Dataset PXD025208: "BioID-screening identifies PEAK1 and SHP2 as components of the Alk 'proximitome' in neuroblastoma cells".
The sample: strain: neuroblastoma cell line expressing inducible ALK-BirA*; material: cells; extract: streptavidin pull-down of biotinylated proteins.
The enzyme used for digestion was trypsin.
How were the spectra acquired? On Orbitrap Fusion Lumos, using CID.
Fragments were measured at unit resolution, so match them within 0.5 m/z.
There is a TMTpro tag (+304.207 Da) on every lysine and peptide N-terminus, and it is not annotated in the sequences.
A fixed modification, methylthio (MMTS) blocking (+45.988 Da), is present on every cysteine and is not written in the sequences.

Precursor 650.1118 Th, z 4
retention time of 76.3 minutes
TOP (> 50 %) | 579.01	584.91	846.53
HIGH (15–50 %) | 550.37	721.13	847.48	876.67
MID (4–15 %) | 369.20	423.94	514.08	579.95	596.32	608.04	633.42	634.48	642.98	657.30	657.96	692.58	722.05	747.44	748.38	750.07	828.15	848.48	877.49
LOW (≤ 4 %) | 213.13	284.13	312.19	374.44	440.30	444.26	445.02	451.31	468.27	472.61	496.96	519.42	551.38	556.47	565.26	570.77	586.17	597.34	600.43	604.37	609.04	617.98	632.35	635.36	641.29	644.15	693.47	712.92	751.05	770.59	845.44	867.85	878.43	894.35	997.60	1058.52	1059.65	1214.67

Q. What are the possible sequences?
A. VDIDVPDVGVQGPDWHLK
Probability: 0.99

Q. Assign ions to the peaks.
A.
514.08 → y11+++
550.37 → y6++
579.01 → y7++
584.91 → y13+++
608.04 → b9++
617.98 → y14+++
632.35 → b3
642.98 → y8++
657.30 → b10++
692.58 → y9++
721.13 → y10++
747.44 → b4
748.38 → b4 isotope
750.07 → b12++
770.59 → y11++
828.15 → y12++
846.53 → b5
847.48 → b5 isotope
876.67 → y13++
1058.52 → b7
1059.65 → b7 isotope
1214.67 → b9

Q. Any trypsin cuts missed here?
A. No missed cleavages.

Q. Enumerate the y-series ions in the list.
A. y6, y7, y8, y9, y10, y11, y12, y13 and y14.

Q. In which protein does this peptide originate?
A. Neuroblast differentiation-associated protein AHNAK (AHNAK, Q09666), residues 3004 to 3021.

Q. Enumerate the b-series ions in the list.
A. b3, b4, b5, b7, b9, b10 and b12.